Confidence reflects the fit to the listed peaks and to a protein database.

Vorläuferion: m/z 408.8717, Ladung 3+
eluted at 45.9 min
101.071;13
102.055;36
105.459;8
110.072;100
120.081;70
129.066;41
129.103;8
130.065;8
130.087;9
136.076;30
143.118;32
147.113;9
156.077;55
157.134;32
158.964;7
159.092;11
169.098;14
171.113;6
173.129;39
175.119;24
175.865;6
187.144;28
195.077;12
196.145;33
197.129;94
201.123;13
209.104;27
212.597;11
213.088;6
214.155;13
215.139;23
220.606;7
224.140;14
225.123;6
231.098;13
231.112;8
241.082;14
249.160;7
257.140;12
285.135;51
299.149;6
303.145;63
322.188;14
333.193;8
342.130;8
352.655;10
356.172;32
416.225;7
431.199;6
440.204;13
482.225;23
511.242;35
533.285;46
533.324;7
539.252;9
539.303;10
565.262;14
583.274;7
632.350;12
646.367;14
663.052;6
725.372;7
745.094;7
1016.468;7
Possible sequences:
  QIEETLAHFH, 99%
Modified residues: none
Chemical formula: C55H81N15O17
Monoisotopic mass: 1223.5935 Da
Explained intensity: 42%
Bond coverage: 5 of 9
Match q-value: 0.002
Observed mass: 1223.593 Da
Termini: one end was not made by the enzyme
Order not shown by the fragments: Q1-E4, T5-L6
Assignments: {"a1": 101.071, "E immonium": 102.055, "H immonium": 110.072, "F immonium": 120.081, "y1": 156.077, "a2": 214.155, "y3++": 220.606, "b2-H2O": 224.140, "b2-NH3": 225.123, "y2-H2O": 285.135, "y2": 303.145, "internal-LAH": 322.188, "internal-AHF": 356.172, "y3": 440.204, "b4-H2O": 482.225, "y4": 511.242, "b5-H2O": 583.274, "y6": 725.372}

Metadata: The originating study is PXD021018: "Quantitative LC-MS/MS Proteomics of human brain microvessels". organism=Homo sapiens. Conditions of this sample: material: brain microvessels; extract: tryptic peptides (FASP). Cleaved with trypsin. Which instrument and fragmentation? Q Exactive HF and HCD.